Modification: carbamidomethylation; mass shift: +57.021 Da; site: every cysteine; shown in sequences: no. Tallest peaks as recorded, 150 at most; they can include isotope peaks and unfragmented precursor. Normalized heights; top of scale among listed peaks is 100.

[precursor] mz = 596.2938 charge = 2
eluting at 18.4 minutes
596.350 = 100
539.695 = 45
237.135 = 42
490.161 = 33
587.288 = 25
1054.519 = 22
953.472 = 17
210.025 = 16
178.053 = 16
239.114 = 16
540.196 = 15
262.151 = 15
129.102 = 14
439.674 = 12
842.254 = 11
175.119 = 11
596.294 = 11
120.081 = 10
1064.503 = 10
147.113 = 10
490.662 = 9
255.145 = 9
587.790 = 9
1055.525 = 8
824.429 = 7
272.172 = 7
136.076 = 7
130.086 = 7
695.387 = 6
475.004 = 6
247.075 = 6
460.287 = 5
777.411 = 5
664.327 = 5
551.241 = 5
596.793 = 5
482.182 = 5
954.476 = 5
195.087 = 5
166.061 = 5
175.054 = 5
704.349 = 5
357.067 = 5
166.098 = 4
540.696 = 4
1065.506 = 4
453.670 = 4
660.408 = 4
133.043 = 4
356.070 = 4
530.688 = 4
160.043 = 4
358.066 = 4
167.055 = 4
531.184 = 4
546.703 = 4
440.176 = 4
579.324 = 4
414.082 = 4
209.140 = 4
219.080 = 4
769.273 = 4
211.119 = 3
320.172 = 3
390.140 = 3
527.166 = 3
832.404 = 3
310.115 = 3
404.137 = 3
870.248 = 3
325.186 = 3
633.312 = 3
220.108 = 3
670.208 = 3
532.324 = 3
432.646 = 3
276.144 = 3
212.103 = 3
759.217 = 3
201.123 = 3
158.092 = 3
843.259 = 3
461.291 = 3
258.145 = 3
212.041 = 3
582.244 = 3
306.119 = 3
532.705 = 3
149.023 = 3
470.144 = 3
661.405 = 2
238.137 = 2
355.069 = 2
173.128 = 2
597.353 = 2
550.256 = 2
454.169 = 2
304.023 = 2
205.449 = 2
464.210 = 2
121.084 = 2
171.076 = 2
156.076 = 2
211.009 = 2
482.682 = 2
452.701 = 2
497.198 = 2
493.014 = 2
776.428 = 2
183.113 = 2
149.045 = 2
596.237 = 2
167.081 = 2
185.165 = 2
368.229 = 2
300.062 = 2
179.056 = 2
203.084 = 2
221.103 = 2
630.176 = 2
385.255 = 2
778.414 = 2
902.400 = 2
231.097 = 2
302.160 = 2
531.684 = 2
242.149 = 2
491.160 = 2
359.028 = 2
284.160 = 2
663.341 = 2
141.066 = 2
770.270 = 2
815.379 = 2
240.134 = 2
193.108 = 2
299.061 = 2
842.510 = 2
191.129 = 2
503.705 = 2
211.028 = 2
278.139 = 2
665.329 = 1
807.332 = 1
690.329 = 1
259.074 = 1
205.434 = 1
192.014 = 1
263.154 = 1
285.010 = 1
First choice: HTEEYFLPR, probability 99%
Modified residues: none
Formula: C55H78N14O16
Theoretical neutral mass: 1190.5720 Da
Precursor error: +0.9 ppm
Intensity explained: 23%
Bonds covered: 8 of 8
Protein: Glutamine-dependent NAD(+) synthetase (NADSYN1, Q6IA69)
Species: Homo sapiens
Residues whose order the peaks leave open: none
Assignments:
175.119,y_1
272.172,y_2
385.255,y_3
532.324,y_4
695.387,y_5
824.429,y_6
953.472,y_7
1054.519,y_8
239.114,b_2
497.198,b_4
807.332,b_6
158.092,y_1-NH3
255.145,y_2-NH3
368.229,y_3-NH3
221.103,b_2-H2O
902.400,b_7-H2O
211.119,a_2
587.288,parent-H2O²⁺
596.294,parent²⁺
120.081,immonium F
136.076,immonium Y
121.084,immonium F+i
587.790,parent-H2O²⁺+i
596.793,parent²⁺+i
954.476,y_7+i
1055.525,y_8+i

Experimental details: The sample is from Homo sapiens. Conditions of this sample: material: oocyte (single cell); time: germinal vesicle stage; treatment: none (immature). Proteolysis was carried out with trypsin. The measurements used Q Exactive HF as the mass spectrometer and HCD for fragmentation.